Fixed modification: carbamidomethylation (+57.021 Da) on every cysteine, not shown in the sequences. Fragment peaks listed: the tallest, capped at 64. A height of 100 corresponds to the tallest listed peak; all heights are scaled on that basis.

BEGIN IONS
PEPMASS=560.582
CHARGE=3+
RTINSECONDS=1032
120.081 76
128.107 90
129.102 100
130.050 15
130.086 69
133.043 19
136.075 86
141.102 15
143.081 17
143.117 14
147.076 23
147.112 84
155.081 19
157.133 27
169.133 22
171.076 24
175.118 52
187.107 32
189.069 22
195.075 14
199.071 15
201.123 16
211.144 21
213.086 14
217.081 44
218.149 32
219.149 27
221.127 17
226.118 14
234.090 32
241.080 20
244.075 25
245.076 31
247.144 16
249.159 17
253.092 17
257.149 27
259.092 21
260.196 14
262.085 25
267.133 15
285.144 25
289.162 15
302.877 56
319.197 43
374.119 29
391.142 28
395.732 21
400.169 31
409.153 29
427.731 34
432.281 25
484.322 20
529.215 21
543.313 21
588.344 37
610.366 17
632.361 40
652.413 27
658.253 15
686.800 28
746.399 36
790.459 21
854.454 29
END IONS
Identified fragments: 147.112: y1, 218.149: y2, 319.197: y3, 432.281: y4, 632.361: y6, 746.399: y7, 285.144: b2, 400.169: b3, 529.215: b4, 658.253: b5, 129.102: y1-H2O, 130.086: y1-NH3, 201.123: y2-NH3, 543.313: y5-H2O, 267.133: b2-H2O, 128.107: a1, 257.149: a2, 374.119: int. EDE
Proposed peptide: [Acetyl]-LEDEEEM[Oxidation]NAELTAK
Conf.: probable, 85%
Modifications: acetylation on the N-terminus and oxidation on M7
Molecular formula: C68H110N16O31S
Matched intensity: 37%
Backbone bonds with an ion: 10 of 13
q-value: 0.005

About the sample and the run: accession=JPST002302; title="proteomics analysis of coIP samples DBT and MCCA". Origin (species): Mus musculus. Conditions of this sample: treatment: anti-MCCA antibody pull-down. Proteins were cut into peptides with trypsin. The instrument in this experiment was Q Exactive; ions were fragmented by HCD.